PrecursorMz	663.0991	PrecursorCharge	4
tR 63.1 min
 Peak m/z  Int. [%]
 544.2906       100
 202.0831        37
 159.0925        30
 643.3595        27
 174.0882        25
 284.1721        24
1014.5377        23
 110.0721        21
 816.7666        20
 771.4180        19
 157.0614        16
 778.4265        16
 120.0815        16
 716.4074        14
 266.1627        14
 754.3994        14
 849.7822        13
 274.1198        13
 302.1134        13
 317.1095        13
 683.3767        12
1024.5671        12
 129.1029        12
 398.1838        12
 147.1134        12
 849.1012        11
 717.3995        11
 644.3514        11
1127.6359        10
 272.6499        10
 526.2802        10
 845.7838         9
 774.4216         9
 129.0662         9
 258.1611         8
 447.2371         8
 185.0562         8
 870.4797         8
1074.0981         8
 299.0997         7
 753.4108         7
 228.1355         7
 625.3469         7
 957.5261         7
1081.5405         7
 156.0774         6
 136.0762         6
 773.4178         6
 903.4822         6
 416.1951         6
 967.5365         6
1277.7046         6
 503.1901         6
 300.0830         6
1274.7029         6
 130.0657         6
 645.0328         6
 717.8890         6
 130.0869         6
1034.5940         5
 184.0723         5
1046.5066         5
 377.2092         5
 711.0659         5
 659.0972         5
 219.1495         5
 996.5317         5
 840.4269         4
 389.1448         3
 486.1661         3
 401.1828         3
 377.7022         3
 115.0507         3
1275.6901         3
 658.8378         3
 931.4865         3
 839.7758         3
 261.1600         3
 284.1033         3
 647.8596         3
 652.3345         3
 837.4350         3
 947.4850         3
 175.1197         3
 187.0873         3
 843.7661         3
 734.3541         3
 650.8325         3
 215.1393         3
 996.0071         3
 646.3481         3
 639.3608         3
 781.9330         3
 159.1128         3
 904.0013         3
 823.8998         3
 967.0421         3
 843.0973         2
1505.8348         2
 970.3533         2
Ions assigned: y4+ = 544.2906, b2+ = 202.0831, immonium W = 159.0925, y5+ = 643.3595, a2+ = 174.0882, y2+ = 284.1721, y9+ = 1014.5377, immonium H = 110.0721, y20+++ = 816.7666, y6+ = 771.4180, y19+++ = 778.4265, immonium F = 120.0815, y18+++ = 716.4074, y2-H2O+ = 266.1627, y6-NH3+ = 754.3994, internal-DW-CO = 274.1198, internal-DW = 302.1134, b3+ = 317.1095, y17+++ = 683.3767, y17++ = 1024.5671, y1-H2O+ = 129.1029, internal-PYH = 398.1838, y1+ = 147.1134, y10+ = 1127.6359, y4++ = 272.6499, y4-H2O+ = 526.2802, y21+++ = 845.7838, y3+ = 447.2371, b2-NH3+ = 185.0562, y7+ = 870.4797, y18++ = 1074.0981, b3-H2O+ = 299.0997, internal-VQ = 228.1355, y8+ = 957.5261, immonium Y = 136.0762, b4+ = 503.1901, b3-NH3+ = 300.0830, y11+ = 1274.7029, y16+++ = 645.0328, y1-NH3+ = 130.0869, b2-H2O+ = 184.0723, y9-H2O+ = 996.5317, internal-SDW = 389.1448, b4-NH3+ = 486.1661, internal-DWV = 401.1828, y6-NH3++ = 377.7022, p-NH3++++ = 658.8378, internal-FL = 261.1600, y16++ = 967.0421
Potential peptides:
  NSDWVDQFRVKFLGSVQVPYHK (confidence 99%)
Modified residues: none | Formula: C123H181N33O33 | Theoretical neutral mass: 2648.3500 Da | Protein match: C-Jun-amino-terminal kinase-interacting protein 1 (MAPK8IP1, Q9UQF2) | Organism: Homo sapiens

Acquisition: Species: Homo sapiens. Protein cleavage by trypsin. Fragment ions were generated by HCD.